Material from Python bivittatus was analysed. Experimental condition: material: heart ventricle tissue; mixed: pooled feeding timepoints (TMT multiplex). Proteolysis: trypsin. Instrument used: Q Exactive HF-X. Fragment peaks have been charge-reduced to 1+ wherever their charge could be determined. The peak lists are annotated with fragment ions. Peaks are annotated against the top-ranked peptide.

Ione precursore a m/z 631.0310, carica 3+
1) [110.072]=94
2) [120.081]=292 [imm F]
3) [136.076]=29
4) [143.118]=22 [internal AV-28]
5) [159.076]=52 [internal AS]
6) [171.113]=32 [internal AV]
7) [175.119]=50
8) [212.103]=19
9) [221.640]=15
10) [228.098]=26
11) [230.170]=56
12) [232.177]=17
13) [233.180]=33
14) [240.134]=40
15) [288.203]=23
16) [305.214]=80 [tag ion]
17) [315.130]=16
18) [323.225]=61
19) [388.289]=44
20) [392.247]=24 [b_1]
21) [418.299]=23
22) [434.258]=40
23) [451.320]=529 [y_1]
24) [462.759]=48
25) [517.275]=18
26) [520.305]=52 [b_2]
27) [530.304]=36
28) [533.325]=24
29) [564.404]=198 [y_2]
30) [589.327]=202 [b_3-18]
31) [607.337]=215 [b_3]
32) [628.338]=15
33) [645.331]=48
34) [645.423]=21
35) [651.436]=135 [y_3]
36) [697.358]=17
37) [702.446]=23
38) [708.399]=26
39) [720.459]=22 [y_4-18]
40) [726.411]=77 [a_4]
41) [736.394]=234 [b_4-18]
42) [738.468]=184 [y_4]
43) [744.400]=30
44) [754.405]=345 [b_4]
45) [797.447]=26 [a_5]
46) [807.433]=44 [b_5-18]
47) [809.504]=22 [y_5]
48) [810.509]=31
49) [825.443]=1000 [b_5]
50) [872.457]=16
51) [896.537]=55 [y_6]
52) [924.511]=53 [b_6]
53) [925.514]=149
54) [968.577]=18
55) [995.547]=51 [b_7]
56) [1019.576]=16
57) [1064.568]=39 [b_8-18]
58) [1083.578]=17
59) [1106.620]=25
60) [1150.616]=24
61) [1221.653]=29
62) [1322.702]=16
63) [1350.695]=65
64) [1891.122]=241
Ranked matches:
  [TMTpro]-SQSFAVASASSIK[TMTpro]: 99%
Formula: C71[13C]14H141N17[15N]4O26
Precursor mass error: +0.2 ppm
Share of listed intensity explained: 72%
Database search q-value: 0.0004
From protein: Smoothelin-like protein 2 (SMTNL2, A0A9F2PL82)
Species: Python bivittatus
Observed mass: 1890.071 Da